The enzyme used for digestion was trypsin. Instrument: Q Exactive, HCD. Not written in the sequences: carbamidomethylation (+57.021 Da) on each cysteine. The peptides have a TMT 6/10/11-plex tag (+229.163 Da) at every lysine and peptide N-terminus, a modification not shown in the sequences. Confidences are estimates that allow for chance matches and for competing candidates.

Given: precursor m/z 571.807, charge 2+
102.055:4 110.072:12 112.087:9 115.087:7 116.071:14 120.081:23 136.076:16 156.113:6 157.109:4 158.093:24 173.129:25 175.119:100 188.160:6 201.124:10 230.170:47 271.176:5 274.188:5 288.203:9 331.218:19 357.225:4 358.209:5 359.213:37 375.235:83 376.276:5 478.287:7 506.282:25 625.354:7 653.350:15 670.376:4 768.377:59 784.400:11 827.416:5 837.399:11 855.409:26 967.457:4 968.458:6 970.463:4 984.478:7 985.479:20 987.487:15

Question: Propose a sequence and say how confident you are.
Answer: EFFDSIR
Est. probability: 99%
Next best: none close

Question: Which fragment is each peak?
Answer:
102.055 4 immonium E
110.072 12 unassigned
112.087 9 immonium R-17
115.087 7 unassigned
116.071 14 unassigned
120.081 23 immonium F
136.076 16 unassigned
156.113 6 unassigned
157.109 4 y1-18
158.093 24 y1-17
173.129 25 internal SI-28
175.119 100 y1
188.160 6 unassigned
201.124 10 internal SI
230.170 47 intact tag
271.176 5 y2-17
274.188 5 unassigned
288.203 9 y2
331.218 19 a1
357.225 4 y3-18
358.209 5 y3-17
359.213 37 b1
375.235 83 y3
376.276 5 unassigned
478.287 7 a2
506.282 25 b2
625.354 7 a3
653.350 15 b3
670.376 4 unassigned
768.377 59 b4
784.400 11 y6
827.416 5 a5
837.399 11 b5-18
855.409 26 b5
967.457 4 unassigned
968.458 6 unassigned
970.463 4 unassigned
984.478 7 unassigned
985.479 20 unassigned
987.487 15 unassigned

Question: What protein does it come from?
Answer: Isoform 2 of Leucine-rich repeat flightless-interacting protein 1 (Lrrfip1, Q3UZ39-2), residues 403 to 409; the same sequence is also encoded elsewhere (other genes: 3).

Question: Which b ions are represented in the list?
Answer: b1, b2, b3, b4 and b5.

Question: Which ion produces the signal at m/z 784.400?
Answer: m/z 784.400, ion y6, the last 6 residues (FFDSIR), charge 1+.

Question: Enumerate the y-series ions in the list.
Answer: y1, y2, y3 and y6.